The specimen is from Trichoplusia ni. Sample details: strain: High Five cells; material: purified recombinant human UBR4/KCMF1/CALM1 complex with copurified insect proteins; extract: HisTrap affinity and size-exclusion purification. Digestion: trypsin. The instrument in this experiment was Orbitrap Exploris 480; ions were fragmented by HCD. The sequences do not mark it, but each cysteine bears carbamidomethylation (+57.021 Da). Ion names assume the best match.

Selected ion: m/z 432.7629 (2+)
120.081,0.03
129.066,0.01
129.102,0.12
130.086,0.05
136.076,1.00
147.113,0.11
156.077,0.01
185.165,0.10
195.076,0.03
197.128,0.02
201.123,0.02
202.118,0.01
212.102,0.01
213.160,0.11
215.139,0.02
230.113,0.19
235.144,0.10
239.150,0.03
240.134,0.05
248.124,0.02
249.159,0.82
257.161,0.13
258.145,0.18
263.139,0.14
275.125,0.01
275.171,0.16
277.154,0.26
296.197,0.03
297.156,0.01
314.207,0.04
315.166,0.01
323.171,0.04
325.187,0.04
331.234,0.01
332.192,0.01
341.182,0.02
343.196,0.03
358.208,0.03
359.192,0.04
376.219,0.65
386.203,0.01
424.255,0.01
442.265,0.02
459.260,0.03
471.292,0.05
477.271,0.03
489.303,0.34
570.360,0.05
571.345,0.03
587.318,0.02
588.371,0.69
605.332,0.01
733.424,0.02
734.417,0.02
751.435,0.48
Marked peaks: y(1) +K = 147.113; y(2) +Q = 275.171; y(5) +VIT = 588.371; y(6) +Y = 751.435; b(2) +IY = 277.154; b(3) +V = 376.219; b(4) +I = 489.303; y(1)-H2O = 129.102; y(1)-NH3 = 130.086; y(2)-H2O = 257.161; y(2)-NH3 = 258.145; y(3)-NH3 = 359.192; y(5)-H2O = 570.360; y(5)-NH3 = 571.345; y(6)-H2O = 733.424; b(3)-H2O = 358.208; b(4)-H2O = 471.292; a(2) = 249.159; internal VI-CO = 185.165; internal IT-H2O = 197.128; internal TQ-CO = 202.118; internal TQ-H2O = 212.102; internal VI = 213.160; internal IT = 215.139; internal TQ = 230.113; internal YV-CO = 235.144; internal YV = 263.139; internal VIT-H2O = 296.197; internal VIT = 314.207; internal ITQ-H2O = 325.187; internal ITQ = 343.196; internal VITQ = 442.265; internal YVIT = 477.271; imm(Y) = 136.076
Proposed sequence: IYVITQK
Certainty: 0.99
PTMs: none
Precursor mass error: -0.5 ppm
Explained intensity: 93%
Bonds covered: 6 of 6
Order not shown by the fragments: none